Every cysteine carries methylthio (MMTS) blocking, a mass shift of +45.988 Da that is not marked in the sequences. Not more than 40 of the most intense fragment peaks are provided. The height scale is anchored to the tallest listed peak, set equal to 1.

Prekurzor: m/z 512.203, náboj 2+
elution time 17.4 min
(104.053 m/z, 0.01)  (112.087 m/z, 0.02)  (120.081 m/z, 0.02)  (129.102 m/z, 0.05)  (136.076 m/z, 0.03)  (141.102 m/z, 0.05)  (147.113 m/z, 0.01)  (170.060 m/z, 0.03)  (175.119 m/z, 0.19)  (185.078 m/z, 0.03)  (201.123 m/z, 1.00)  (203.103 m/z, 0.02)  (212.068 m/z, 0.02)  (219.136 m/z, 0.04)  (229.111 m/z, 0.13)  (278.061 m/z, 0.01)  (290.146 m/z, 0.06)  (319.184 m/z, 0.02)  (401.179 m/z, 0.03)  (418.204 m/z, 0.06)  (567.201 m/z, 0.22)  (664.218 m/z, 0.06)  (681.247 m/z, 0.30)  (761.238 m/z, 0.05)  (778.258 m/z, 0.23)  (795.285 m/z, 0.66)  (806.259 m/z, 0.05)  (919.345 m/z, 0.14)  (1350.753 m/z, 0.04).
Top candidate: DLNNCQDR
Posterior probability: 99%
Calculated mass: 1022.3910 Da
Bonds covered: 6 of 7
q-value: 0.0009
Source protein: Guanylate cyclase (EOD39_8564, A0A662YZ26)
Measured neutral mass: 1022.391 Da
Labelled peaks: 201.123 -> a2 | 795.285 -> y6 | 681.247 -> y5 | 778.258 -> y6-NH3 | 567.201 -> y4 | 175.119 -> y1 | 418.204 -> y3 | 290.146 -> y2 | 664.218 -> y5-NH3 | 401.179 -> y3-NH3 | 112.087 -> imm(R-NH3) | 278.061 -> int(CQ)

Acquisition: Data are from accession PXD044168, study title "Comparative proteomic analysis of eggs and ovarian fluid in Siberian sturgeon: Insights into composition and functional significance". The material is from Acipenser baerii. The proteins were cleaved with trypsin. Analysis was carried out on Orbitrap Exploris 480.